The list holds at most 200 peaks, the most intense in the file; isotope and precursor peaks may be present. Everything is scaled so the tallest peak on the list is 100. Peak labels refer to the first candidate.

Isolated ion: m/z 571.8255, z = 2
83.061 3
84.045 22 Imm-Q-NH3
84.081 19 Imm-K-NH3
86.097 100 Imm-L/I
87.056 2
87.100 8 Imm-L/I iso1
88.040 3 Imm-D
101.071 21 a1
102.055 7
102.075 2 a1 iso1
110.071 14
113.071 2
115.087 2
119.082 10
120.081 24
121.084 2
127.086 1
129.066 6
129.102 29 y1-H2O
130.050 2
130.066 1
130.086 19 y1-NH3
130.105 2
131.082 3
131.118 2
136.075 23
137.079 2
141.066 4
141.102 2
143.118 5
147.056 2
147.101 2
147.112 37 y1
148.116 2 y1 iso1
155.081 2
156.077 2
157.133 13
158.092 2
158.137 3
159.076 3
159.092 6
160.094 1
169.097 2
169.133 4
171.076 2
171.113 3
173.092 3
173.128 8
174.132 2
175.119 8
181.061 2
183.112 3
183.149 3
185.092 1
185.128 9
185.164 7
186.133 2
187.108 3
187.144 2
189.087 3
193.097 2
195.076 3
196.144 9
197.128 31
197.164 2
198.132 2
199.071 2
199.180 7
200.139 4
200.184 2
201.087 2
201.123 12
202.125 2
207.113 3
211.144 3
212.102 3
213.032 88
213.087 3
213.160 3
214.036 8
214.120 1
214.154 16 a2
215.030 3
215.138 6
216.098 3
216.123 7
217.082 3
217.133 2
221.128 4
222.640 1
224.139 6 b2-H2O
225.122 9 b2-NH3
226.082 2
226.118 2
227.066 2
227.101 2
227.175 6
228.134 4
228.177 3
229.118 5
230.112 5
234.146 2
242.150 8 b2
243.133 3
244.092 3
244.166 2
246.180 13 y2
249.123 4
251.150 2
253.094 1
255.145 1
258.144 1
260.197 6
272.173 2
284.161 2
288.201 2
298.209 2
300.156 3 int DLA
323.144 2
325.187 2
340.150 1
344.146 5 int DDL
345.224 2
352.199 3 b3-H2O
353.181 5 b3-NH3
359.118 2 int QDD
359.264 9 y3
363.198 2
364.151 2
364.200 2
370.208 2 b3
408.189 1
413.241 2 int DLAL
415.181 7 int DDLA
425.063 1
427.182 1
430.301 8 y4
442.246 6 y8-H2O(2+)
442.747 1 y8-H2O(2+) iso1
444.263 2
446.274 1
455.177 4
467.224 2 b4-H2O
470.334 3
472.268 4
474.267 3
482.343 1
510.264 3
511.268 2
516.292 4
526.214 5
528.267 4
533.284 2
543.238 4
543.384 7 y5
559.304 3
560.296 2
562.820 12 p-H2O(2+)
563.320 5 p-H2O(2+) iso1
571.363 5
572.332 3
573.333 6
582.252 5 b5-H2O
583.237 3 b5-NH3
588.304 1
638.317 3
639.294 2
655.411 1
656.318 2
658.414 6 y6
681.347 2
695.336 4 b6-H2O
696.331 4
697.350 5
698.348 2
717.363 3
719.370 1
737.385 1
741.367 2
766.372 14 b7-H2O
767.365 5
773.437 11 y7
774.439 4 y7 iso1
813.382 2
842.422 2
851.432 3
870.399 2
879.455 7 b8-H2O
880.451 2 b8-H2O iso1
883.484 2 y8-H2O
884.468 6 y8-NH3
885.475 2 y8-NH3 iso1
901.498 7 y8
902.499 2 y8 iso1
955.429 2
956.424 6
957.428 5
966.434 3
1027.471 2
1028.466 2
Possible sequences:
  QLQDDLALVK, probability 0.99
Molecular formula: C50H87N13O17 | Mass error: +1.9 ppm | Explained intensity: 42% | Protein match: Envoplakin (evplb, A0AC58J0P1) | Position in protein: 1949-1958 | Precursor neutral mass: 1141.636 Da | Order not shown by the fragments: Q1-L2

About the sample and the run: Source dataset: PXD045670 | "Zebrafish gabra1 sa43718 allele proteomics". Organism: Danio rerio. Experimental condition: material: whole brain homogenate. The digesting enzyme was trypsin. Instrument: Q Exactive.